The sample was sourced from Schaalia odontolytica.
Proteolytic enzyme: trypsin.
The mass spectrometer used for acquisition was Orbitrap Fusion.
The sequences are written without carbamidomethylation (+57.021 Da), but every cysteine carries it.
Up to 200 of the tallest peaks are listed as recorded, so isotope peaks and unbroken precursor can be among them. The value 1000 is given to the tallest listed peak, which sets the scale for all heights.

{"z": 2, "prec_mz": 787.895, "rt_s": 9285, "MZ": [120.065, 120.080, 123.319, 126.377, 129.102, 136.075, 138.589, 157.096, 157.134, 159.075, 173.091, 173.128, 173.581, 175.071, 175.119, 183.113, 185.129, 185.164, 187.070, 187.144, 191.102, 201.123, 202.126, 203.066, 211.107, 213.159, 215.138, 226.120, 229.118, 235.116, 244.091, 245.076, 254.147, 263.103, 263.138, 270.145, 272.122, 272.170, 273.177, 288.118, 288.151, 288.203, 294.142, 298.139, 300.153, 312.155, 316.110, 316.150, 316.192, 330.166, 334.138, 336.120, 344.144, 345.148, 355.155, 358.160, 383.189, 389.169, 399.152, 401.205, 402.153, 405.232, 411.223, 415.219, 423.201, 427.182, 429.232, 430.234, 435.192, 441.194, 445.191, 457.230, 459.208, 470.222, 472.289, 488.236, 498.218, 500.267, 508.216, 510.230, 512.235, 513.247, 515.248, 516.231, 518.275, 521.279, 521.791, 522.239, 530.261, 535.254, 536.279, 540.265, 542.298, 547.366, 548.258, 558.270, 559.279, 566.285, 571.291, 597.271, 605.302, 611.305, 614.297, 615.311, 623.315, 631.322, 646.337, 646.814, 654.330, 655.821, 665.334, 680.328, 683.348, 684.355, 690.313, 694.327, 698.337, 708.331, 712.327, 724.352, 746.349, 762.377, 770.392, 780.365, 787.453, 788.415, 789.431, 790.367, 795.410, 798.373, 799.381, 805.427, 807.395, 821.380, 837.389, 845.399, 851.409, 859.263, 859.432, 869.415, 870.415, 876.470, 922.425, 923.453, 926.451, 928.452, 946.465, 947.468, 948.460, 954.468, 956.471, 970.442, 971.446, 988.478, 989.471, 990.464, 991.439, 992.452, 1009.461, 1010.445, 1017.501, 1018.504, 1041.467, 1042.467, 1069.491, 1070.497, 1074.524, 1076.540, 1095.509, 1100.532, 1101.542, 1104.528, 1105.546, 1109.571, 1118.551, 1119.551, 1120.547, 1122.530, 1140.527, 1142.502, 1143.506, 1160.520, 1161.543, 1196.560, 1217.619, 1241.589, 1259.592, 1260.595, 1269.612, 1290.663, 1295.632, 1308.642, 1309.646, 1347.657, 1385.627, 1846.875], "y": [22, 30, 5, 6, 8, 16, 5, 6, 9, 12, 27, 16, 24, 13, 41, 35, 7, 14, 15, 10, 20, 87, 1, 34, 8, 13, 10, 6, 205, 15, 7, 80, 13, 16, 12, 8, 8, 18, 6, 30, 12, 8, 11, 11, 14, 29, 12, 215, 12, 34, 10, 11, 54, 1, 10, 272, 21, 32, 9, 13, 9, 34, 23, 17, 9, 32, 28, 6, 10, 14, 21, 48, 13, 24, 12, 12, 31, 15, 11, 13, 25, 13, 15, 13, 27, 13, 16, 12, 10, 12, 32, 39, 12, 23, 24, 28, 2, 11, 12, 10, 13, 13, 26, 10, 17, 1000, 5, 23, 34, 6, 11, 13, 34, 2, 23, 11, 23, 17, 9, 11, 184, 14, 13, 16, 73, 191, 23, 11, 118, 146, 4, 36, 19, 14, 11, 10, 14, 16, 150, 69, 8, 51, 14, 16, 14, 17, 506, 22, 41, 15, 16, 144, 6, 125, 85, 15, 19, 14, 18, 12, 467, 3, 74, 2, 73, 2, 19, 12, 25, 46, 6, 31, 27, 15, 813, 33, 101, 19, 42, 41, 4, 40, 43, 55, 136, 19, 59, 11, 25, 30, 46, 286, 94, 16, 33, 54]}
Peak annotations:
y1 +R	175.119
y5	631.322
y6 +D	746.349
y7 +L	859.432
y8 +S	946.465
y9 +A	1017.501
y10 +T	1118.551
y11 +V	1217.619
b2 +LD	229.118
b3 +E	358.160
b4 +V	457.230
b5 +T	558.270
y5-NH3	614.297
y8-H2O	928.452
y10-H2O	1100.532
b2-H2O	211.107
b5-H2O	540.265
b6-H2O	611.305
b7-H2O	698.337
b9-H2O	926.451
a2	201.123
a3	330.166
a4	429.232
internal-AS	159.075
internal-TA	173.091
internal-DE	245.076
internal-SLD-H2O	298.139
internal-SLD	316.150
internal-DEV	344.144
internal-EVTA	401.205
internal-DEVT	445.191
a2 M+1	202.126
internal-DEV M+1	345.148
a4 M+1	430.234
b5 M+1	559.279
y8 M+1	947.468
y9 M+1	1018.504
y10-H2O M+1	1101.542
y10 M+1	1119.551
Suggested sequence: LDEVTASLDPEMVR
Reliability: almost certain
Elemental formula: C66H111N17O25S
Monoisotopic mass: 1573.7658 Da
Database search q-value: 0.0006
Neutral mass: 1573.775 Da